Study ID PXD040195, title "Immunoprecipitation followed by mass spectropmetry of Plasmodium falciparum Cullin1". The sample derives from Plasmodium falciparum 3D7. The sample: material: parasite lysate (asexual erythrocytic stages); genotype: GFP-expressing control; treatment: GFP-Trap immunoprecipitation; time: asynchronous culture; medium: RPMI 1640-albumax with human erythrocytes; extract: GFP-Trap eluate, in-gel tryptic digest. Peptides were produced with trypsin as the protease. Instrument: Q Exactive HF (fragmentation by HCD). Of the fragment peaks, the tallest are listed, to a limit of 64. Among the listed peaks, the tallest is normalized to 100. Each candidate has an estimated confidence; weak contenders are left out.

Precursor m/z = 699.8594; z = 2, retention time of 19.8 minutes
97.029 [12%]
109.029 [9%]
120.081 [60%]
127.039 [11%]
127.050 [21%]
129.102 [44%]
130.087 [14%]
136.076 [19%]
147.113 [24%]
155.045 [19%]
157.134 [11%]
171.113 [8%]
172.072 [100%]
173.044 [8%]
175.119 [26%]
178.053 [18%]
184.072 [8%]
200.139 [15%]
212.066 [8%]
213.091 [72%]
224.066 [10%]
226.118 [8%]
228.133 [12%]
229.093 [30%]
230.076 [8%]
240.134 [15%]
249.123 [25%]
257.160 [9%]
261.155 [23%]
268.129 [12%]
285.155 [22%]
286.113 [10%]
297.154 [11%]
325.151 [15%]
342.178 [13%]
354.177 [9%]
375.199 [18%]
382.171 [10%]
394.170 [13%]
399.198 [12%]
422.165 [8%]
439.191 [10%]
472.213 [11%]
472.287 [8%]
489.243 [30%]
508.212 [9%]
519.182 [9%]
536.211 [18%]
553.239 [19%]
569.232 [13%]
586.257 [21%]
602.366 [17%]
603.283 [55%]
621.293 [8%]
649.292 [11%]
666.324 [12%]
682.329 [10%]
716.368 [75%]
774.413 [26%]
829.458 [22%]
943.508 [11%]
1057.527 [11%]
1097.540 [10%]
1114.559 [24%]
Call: GNLGNNILNNNNK (confident)
Monoisotopic mass: 1397.7011 Da
Matched intensity: 56%
Bonds covered: 10 of 12
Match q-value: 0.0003
From protein: RNA helicase (PF3D7_0209800, Q9TY94)
Residues whose order the peaks leave open: G1-N2
Peaks accounted for:
97.029 [12%] "n/a"
109.029 [9%] "n/a"
120.081 [60%] "n/a"
127.039 [11%] "n/a"
127.050 [21%] "n/a"
129.102 [44%] "y1-H2O"
130.087 [14%] "y1-NH3"
136.076 [19%] "n/a"
147.113 [24%] "y1"
155.045 [19%] "b2-NH3"
157.134 [11%] "n/a"
171.113 [8%] "internal LG"
172.072 [100%] "b2"
173.044 [8%] "n/a"
175.119 [26%] "n/a"
178.053 [18%] "n/a"
184.072 [8%] "n/a"
200.139 [15%] "internal NL-CO"
212.066 [8%] "n/a"
213.091 [72%] "n/a"
224.066 [10%] "n/a"
226.118 [8%] "n/a"
228.133 [12%] "internal NL"
229.093 [30%] "internal NN"
230.076 [8%] "n/a"
240.134 [15%] "n/a"
249.123 [25%] "n/a"
257.160 [9%] "a3"
261.155 [23%] "y2"
268.129 [12%] "b3-NH3"
285.155 [22%] "b3"
286.113 [10%] "internal GNN"
297.154 [11%] "n/a"
325.151 [15%] "b4-NH3"
342.178 [13%] "b4"
354.177 [9%] "n/a"
375.199 [18%] "y3"
382.171 [10%] "n/a"
394.170 [13%] "n/a"
399.198 [12%] "internal NLGN"
422.165 [8%] "n/a"
439.191 [10%] "b5-NH3"
472.213 [11%] "y4-NH3"
472.287 [8%] "n/a"
489.243 [30%] "y4"
508.212 [9%] "n/a"
519.182 [9%] "n/a"
536.211 [18%] "n/a"
553.239 [19%] "b6-NH3"
569.232 [13%] "n/a"
586.257 [21%] "y5-NH3"
602.366 [17%] "n/a"
603.283 [55%] "y5"
621.293 [8%] "n/a"
649.292 [11%] "n/a"
666.324 [12%] "b7-NH3"
682.329 [10%] "n/a"
716.368 [75%] "y6"
774.413 [26%] "n/a"
829.458 [22%] "y7"
943.508 [11%] "n/a"
1057.527 [11%] "y9"
1097.540 [10%] "y10-NH3"
1114.559 [24%] "y10"